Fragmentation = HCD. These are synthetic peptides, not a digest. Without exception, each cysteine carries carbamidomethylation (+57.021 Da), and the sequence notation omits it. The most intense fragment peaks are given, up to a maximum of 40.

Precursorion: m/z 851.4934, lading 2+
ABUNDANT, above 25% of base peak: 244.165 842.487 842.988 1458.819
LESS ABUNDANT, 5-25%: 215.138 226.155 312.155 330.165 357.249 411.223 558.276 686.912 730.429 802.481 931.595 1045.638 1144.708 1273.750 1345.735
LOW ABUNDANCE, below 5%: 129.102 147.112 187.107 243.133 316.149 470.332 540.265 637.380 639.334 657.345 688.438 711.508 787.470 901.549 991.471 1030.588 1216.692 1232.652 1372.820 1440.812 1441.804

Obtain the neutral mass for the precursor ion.
Taking the proton mass 1.00728 off the m/z and then multiplying by 2 gives 1700.972 Da.

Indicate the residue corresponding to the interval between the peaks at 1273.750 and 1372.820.
Taking the difference yields 99.070, in agreement with valine (V), residue mass 99.068.

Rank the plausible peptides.
ELSVEVNGYKILIPK
Certainty: 99%

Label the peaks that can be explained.
129.102: y1-H2O
147.112: y1
187.107: int SV
215.138: a2
226.155: y2-H2O
243.133: b2
244.165: y2
312.155: b3-H2O
316.149: int SVE
330.165: b3
357.249: y3
411.223: b4-H2O
470.332: y4
540.265: b5-H2O
558.276: b5
637.380: y11 2+
639.334: b6-H2O
657.345: b6
686.912: y12 2+
711.508: y6
730.429: y13 2+
842.487: prec-H2O 2+
842.988: prec-H2O 2+ M+1
931.595: y8
991.471: b9
1045.638: y9
1144.708: y10
1232.652: b11
1273.750: y11
1345.735: b12
1372.820: y12
1440.812: b13-H2O
1441.804: b13-NH3
1458.819: b13

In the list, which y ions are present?
y1, y2, y3, y4, y6, y8, y9, y10, y11, y12 and y13.

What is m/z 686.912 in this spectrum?
m/z 686.912 is identified as y12 2+, representing the last 12 residues (VEVNGYKILIPK), charge 2+.

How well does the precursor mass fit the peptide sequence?
The computed m/z is 851.4929; the error is therefore +0.6 ppm.